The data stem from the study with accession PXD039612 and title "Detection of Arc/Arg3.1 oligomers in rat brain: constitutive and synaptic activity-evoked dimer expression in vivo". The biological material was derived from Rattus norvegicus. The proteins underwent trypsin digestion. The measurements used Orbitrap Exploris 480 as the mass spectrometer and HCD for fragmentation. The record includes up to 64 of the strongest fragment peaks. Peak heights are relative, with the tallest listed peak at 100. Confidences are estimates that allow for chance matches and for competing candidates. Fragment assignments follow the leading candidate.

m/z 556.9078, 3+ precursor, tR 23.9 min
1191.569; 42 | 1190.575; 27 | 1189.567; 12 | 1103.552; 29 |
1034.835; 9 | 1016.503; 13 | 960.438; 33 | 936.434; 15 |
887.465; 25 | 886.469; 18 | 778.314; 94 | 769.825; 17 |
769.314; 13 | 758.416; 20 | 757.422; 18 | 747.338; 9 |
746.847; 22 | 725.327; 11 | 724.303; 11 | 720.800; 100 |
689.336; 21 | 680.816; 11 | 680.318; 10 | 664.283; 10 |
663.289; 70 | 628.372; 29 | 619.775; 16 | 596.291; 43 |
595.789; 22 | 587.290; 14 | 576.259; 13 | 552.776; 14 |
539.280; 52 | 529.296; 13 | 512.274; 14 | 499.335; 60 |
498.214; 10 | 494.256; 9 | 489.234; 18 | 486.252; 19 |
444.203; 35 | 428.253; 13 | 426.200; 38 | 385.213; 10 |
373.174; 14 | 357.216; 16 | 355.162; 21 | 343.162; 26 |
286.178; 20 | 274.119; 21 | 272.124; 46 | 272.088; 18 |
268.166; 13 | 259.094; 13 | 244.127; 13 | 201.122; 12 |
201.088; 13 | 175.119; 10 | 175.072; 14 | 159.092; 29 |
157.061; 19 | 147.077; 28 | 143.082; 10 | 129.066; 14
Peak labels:
  720.800 y11^2
  778.314 y12^2
  663.289 y10^2
  960.438 y7-NH3
  489.234 y7^2
  619.775 y9^2
  769.314 y12-H2O^2
  576.259 y8^2
  201.122 a2
  724.303 y5
  498.214 y3
  175.119 y1
Possible peptides: {"LDDSSC(+71.04)PRPEC(+57.02)YR": "good"}
Bonds covered: 9 of 12
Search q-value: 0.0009
Species: Rattus norvegicus
Observed mass: 1667.702 Da
Residues the ladder does not order: P7-R8, P9-E10, C11-Y12